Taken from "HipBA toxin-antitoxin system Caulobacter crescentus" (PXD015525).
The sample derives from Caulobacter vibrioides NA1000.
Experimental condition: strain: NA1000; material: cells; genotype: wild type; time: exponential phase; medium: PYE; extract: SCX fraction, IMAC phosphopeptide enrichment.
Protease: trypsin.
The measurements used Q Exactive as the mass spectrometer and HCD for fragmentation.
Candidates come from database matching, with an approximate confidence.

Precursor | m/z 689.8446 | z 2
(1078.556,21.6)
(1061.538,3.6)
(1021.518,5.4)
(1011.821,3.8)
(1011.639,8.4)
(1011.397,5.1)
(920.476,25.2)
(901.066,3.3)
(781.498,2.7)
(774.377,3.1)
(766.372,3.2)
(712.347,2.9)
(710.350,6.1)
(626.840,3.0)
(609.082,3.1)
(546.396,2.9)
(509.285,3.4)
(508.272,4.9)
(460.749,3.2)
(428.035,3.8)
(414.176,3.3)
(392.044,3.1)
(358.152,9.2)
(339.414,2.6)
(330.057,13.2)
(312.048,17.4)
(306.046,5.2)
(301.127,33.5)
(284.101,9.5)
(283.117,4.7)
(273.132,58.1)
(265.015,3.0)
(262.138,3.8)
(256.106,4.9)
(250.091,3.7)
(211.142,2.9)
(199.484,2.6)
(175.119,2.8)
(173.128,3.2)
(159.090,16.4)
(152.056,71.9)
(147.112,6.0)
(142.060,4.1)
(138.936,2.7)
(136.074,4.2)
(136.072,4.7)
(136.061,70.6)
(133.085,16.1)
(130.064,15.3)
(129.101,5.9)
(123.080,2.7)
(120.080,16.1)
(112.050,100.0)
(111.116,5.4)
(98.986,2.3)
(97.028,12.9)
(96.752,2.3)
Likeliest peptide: NWGTPLAMFVDK 99%
PTMs: none | Bond coverage: 7 of 11 | Source protein: Isoleucine--tRNA ligase (ileS, Q9AAA5) | Location: 510-521 | Order not shown by the fragments: N1-W2, P5-L6, A7-M8, F9-V10
Assignments: 273.132 a2, 301.127 b2, 920.476 y8, 1078.556 y10, 159.090 imm(W), 120.080 imm(F), 284.101 b2-NH3, 358.152 b3, 710.350 y6, 147.112 y1, 129.101 y1-H2O, 1021.518 y9, 508.272 y4, 283.117 b2-H2O, 262.138 y2, 1061.538 y10-NH3, 460.749 y8++